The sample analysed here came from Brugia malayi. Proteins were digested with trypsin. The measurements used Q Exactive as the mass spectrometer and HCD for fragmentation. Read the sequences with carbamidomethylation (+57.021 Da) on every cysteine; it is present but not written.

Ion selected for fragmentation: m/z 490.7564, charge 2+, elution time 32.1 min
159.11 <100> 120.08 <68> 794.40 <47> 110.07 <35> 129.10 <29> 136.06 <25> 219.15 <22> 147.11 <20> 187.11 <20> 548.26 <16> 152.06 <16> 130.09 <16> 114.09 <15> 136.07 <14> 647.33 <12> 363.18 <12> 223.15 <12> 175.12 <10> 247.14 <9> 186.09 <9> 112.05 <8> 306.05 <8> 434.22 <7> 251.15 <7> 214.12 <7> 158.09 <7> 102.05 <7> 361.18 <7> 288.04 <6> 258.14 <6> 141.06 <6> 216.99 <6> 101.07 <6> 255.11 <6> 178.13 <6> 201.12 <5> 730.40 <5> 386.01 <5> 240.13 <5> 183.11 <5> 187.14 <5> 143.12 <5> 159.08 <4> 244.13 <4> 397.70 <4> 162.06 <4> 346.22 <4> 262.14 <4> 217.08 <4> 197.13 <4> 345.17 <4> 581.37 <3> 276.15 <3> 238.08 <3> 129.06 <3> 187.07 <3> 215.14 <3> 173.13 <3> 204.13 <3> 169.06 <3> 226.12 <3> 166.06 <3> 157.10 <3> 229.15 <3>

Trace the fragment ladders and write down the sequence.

Since the precursor at m/z 490.7564 has charge 2+, its neutral mass is 979.498 Da.

y series | from C-terminus | start H2O + H+ (19.018):
y1 147.11: +128.09 = K
y2 276.15: +129.04 = E
y3 363.18: +87.03 = S
y4 434.22: +71.04 = A
y5 548.26: +114.04 = N
y6 647.33: +99.07 = V
y7 794.40: +147.07 = F
Delta mass, final y ion to intact peptide (MH+): 186.11 = a gap that fits S + V (order open)

These singly charged ions give only part of the sequence: <186.11>FVNASEK.

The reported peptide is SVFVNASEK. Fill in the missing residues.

SV weighs 186.100, for the gap of 186.11.
Its calculated mass is 979.497 Da, and the precursor gives 979.498.

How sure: 99%
Peak annotations:
y1: 147.11
y2: 276.15
y3: 363.18
y4: 434.22
y5: 548.26
y6: 647.33
y7: 794.40
y7^2+: 397.70
b2: 187.11
y1-H2O: 129.10
y1-NH3: 130.09
y2-H2O: 258.14
y3-H2O: 345.17
a2: 159.11
internal AS-H2O: 141.06
internal NA-CO: 158.09
internal AS: 159.08
internal NA: 186.09
internal VN: 214.12
internal SE: 217.08
internal VF-CO: 219.15
internal VF: 247.14
internal FVN: 361.18
imm. E: 102.05
imm. F: 120.08